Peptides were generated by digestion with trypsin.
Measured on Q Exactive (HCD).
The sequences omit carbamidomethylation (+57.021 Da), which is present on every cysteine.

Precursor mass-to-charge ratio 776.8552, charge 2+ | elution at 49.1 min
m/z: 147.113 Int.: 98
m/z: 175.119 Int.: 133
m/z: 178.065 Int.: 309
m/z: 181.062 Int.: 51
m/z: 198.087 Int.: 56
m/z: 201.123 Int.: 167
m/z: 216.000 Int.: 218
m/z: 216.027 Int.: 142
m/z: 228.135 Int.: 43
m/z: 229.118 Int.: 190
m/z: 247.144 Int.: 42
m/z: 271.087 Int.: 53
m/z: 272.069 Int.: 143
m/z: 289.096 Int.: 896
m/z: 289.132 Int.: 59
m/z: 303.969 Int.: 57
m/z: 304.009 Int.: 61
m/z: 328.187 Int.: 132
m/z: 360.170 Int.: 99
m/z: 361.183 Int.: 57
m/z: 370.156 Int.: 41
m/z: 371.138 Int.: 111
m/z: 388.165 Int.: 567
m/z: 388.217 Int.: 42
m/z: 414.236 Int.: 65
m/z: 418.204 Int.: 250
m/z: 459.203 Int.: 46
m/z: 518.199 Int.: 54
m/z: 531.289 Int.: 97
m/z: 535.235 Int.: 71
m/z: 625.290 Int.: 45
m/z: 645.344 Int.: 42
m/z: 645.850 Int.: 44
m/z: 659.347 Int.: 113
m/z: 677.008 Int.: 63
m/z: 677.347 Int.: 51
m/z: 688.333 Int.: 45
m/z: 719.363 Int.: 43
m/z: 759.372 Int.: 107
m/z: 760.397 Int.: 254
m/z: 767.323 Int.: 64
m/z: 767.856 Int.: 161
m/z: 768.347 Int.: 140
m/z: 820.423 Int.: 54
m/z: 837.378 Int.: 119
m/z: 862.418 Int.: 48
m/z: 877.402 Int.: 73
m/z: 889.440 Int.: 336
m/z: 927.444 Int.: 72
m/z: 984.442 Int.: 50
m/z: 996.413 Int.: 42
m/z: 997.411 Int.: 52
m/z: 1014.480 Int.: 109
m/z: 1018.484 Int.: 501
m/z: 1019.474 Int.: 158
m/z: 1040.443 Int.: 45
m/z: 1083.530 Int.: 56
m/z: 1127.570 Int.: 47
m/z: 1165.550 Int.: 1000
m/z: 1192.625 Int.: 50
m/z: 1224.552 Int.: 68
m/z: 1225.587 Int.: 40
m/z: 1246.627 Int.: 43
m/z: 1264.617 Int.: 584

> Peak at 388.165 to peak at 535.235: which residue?
They sit 147.070 apart, and that matches phenylalanine (F) (residue mass 147.068).

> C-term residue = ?
R, arginine.

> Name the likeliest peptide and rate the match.
CQVFEETQIGGER
Confidence in the match: very strong, 99%
Alternatives: none found

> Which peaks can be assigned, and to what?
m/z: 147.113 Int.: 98 unassigned
m/z: 175.119 Int.: 133 y1
m/z: 178.065 Int.: 309 unassigned
m/z: 181.062 Int.: 51 unassigned
m/z: 198.087 Int.: 56 unassigned
m/z: 201.123 Int.: 167 unassigned
m/z: 216.000 Int.: 218 unassigned
m/z: 216.027 Int.: 142 unassigned
m/z: 228.135 Int.: 43 int(QV)
m/z: 229.118 Int.: 190 unassigned
m/z: 247.144 Int.: 42 int(VF)
m/z: 271.087 Int.: 53 b2-H2O
m/z: 272.069 Int.: 143 b2-NH3
m/z: 289.096 Int.: 896 b2
m/z: 289.132 Int.: 59 unassigned
m/z: 303.969 Int.: 57 unassigned
m/z: 304.009 Int.: 61 unassigned
m/z: 328.187 Int.: 132 unassigned
m/z: 360.170 Int.: 99 a3
m/z: 361.183 Int.: 57 y3
m/z: 370.156 Int.: 41 b3-H2O
m/z: 371.138 Int.: 111 b3-NH3
m/z: 388.165 Int.: 567 b3
m/z: 388.217 Int.: 42 unassigned
m/z: 414.236 Int.: 65 unassigned
m/z: 418.204 Int.: 250 y4
m/z: 459.203 Int.: 46 unassigned
m/z: 518.199 Int.: 54 unassigned
m/z: 531.289 Int.: 97 y5
m/z: 535.235 Int.: 71 b4
m/z: 625.290 Int.: 45 unassigned
m/z: 645.344 Int.: 42 unassigned
m/z: 645.850 Int.: 44 unassigned
m/z: 659.347 Int.: 113 y6
m/z: 677.008 Int.: 63 unassigned
m/z: 677.347 Int.: 51 unassigned
m/z: 688.333 Int.: 45 y12-NH3++
m/z: 719.363 Int.: 43 unassigned
m/z: 759.372 Int.: 107 unassigned
m/z: 760.397 Int.: 254 y7
m/z: 767.323 Int.: 64 unassigned
m/z: 767.856 Int.: 161 prec-H2O++
m/z: 768.347 Int.: 140 prec-NH3++
m/z: 820.423 Int.: 54 unassigned
m/z: 837.378 Int.: 119 unassigned
m/z: 862.418 Int.: 48 unassigned
m/z: 877.402 Int.: 73 unassigned
m/z: 889.440 Int.: 336 y8
m/z: 927.444 Int.: 72 unassigned
m/z: 984.442 Int.: 50 unassigned
m/z: 996.413 Int.: 42 unassigned
m/z: 997.411 Int.: 52 unassigned
m/z: 1014.480 Int.: 109 unassigned
m/z: 1018.484 Int.: 501 y9
m/z: 1019.474 Int.: 158 unassigned
m/z: 1040.443 Int.: 45 unassigned
m/z: 1083.530 Int.: 56 unassigned
m/z: 1127.570 Int.: 47 unassigned
m/z: 1165.550 Int.: 1000 y10
m/z: 1192.625 Int.: 50 unassigned
m/z: 1224.552 Int.: 68 unassigned
m/z: 1225.587 Int.: 40 unassigned
m/z: 1246.627 Int.: 43 unassigned
m/z: 1264.617 Int.: 584 y11

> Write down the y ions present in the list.
y1, y3, y4, y5, y6, y7, y8, y9, y10 and y11.

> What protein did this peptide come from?
T-complex protein 1 subunit eta (CCT7, Q2NKZ1), residues 345 to 357.

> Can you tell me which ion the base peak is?
The peak at m/z 1165.550 is y10: the last 10 residues (FEETQIGGER), charge 1+.

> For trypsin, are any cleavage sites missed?
Zero.